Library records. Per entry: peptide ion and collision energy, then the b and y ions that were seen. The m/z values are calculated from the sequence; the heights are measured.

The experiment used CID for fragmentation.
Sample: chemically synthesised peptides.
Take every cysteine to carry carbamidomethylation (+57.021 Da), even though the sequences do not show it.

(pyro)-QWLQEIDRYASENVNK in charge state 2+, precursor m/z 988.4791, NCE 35
1286.62   100 (b10); 1080.54   77 (y9)
1502.69   62 (b12); 668.30   50 (b5)
1715.80   49 (b14); 690.34   36 (y6)
858.40   36 (b14++); 1215.58   35 (b9)
924.44   34 (y8); 1616.73   33 (b13)
1052.52   31 (b8); 474.27   29 (y4)
1373.65   23 (b11); 1195.57   18 (y10)
761.38   16 (y7); 1829.85   15 (b15)
411.20   13 (b3); 540.78   13 (y9++)
781.39   12 (b6); 1308.65   12 (y11)
783.38   11 (y13++); 839.92   11 (y14++)
539.26   9 (b4); 603.31   9 (y5)
719.35   9 (y12++); 360.22   8 (y3)
526.76   8 (b8++); 654.83   7 (y11++)
932.96   7 (y15++); 1437.70   7 (y12)
687.33   6 (b11++); 608.29   5 (b9++)
915.43   5 (b15++); 643.81   4 (b10++)
751.85   3 (b12++); 808.87   3 (b13++)
896.41   3 (b7); 1565.76   2 (y13)
298.12   1 (b2); 462.72   1 (y8++)
598.29   1 (y10++)

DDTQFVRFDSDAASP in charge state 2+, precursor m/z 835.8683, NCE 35
778.35   100 (y14++); 734.82   16 (b13++)
1468.63   13 (b13); 1555.70   5 (y14)
699.30   4 (b12++); 965.43   3 (y9)
706.30   2 (b6); 720.84   2 (y13++)
862.41   2 (b7); 1124.50   2 (b9)
1211.53   2 (b10); 1326.56   2 (b11)
1397.60   2 (b12); 809.33   1 (y8)
1009.47   1 (b8)

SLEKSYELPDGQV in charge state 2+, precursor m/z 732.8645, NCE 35
950.48   100 (b8); 515.25   81 (y5)
837.40   33 (b7); 628.33   32 (y6)
674.33   25 (b12++); 708.36   6 (b6)
632.81   5 (y11++); 757.37   4 (y7)
1007.47   4 (y9); 1162.56   3 (b10)
545.29   2 (b5); 610.30   2 (b11++)
920.44   2 (y8); 1047.54   2 (b9)
1135.56   2 (y10); 1219.58   2 (b11)
458.26   1 (b4); 1264.61   1 (y11)

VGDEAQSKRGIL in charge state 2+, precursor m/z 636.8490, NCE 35
501.29   100 (y9++); 571.30   82 (b11++)
587.31   54 (y11++); 673.44   49 (y6)
872.53   38 (y8); 558.80   37 (y10++)
801.49   35 (y7); 458.31   23 (y4)
486.25   18 (b9++); 436.77   16 (y8++)
586.40   13 (y5); 401.17   10 (b4)
272.12   9 (b3); 600.26   8 (b6)
472.20   7 (b5); 514.76   7 (b10++)
245.19   6 (y2); 1001.57   5 (y9)
302.21   4 (y3); 815.39   4 (b8)
971.49   4 (b9); 687.29   3 (b7)
337.22   2 (y6++); 1116.60   2 (y10)
408.20   1 (b8++); 1028.51   1 (b10)
1173.62   1 (y11)

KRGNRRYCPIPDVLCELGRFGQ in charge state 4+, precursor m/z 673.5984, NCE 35
505.27   100 (b12+++); 575.98   100 (b14+++)
564.29   69 (y5); 781.08   53 (b19+++)
806.42   52 (y7); 710.03   49 (b17+++)
863.47   48 (b14++); 849.11   36 (b21+++)
966.45   34 (y8); 538.29   32 (b13+++)
729.04   19 (b18+++); 629.33   18 (b15+++)
677.37   18 (y6); 757.39   18 (b12++)
483.73   14 (y8++); 1008.01   14 (b16++)
830.10   10 (b20+++); 651.35   8 (b10++)
507.27   6 (y4); 855.10   6 (y21+++)
1178.60   6 (y10); 339.19   4 (y6++)
351.17   4 (y3); 540.27   4 (y9++)
1079.53   4 (y9); 403.71   3 (y7++)
434.57   3 (b10+++); 695.84   3 (y12++)
466.92   1 (b11+++); 800.91   1 (y14++)
803.06   1 (y20+++); 880.93   1 (y15++)
943.49   1 (b15++); 962.46   1 (y16++)

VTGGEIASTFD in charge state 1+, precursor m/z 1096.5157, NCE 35
963.48   100 (b10); 628.33   61 (b7)
816.41   35 (b9); 557.29   24 (b6)
715.36   19 (b8); 896.40   19 (y9)
653.31   15 (y6); 444.21   7 (b5)
839.38   7 (y8); 540.23   4 (y5)
782.36   3 (y7); 997.45   3 (y10)
469.19   1 (y4)

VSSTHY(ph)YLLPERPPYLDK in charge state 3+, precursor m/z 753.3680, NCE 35
557.80   100 (y9++); 1056.50   68 (b17++)
1114.59   50 (y9); 873.93   48 (y13++)
1144.51   45 (b9); 942.44   42 (b15++)
732.39   38 (y6); 1036.50   29 (y16++)
685.81   24 (b11++); 1031.42   21 (b8)
998.98   20 (b16++); 992.98   14 (y15++)
444.75   12 (y7++); 670.88   12 (y11++)
918.34   11 (b7); 614.34   10 (y10++)
763.86   10 (b12++); 1080.01   10 (y17++)
512.25   8 (b5); 262.14   6 (y2)
375.22   6 (y3); 1017.54   6 (y8)
888.49   5 (y7); 1370.60   5 (b11)
509.27   4 (y8++); 516.22   4 (b8++)
538.29   4 (y4); 572.76   4 (b9++)
635.34   4 (y5); 812.38   4 (b13++)
860.91   4 (b14++); 459.67   3 (b7++)
1526.70   3 (b12); 366.70   2 (y6++)
621.28   2 (b10++); 1227.67   2 (y10)
1340.76   2 (y11); 1241.56   1 (b10)

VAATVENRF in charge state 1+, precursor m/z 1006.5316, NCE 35
436.23   100 (y3); 841.45   92 (b8)
765.39   15 (y6); 442.27   12 (b5)
343.20   10 (b4); 664.34   10 (y5)
836.43   9 (y7); 565.27   8 (y4)
685.35   6 (b7); 571.31   4 (b6)
907.46   3 (y8); 322.19   2 (y2)